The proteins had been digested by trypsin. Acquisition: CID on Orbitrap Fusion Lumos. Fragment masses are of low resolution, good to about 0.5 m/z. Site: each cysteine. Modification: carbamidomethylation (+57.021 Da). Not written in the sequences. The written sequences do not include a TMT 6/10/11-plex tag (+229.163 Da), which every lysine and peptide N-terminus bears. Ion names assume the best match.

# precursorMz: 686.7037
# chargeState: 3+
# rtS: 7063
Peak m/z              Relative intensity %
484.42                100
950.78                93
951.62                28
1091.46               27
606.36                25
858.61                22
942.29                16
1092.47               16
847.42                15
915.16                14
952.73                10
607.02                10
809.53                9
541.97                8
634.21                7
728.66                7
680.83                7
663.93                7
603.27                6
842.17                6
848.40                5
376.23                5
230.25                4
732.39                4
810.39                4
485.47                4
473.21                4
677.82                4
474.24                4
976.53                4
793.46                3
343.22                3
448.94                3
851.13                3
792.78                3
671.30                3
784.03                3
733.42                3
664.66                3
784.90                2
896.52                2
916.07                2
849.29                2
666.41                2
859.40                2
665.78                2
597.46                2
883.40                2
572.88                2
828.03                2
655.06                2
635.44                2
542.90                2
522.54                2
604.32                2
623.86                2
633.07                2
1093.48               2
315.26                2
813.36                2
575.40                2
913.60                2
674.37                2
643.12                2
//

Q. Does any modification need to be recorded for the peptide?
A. None to report.

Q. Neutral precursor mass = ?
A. Computed: 2057.089 Da. Method: (m/z − 1.00728) × 3.

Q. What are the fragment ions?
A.
376.23  y1 +K
896.52  y3 +YK
448.94  y3^2+
484.42  y4^2+ +A
541.97  y5^2+ +D
606.36  y6^2+ +E
858.61  y10^2+
343.22  b1 +L
603.27  b3 +ME
732.39  b4 +E
847.42  b5 +D
976.53  b6 +E
1091.46  b7 +D
604.32  b3 M+1
848.40  b5 M+1
1092.47  b7 M+1

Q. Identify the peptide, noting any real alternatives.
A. LMEEDEDAYKK
P(correct): 0.99

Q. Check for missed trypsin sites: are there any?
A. Missed cleavage count: 1; located after K10.

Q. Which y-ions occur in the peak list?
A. y1, y3, y4, y5, y6 and y10.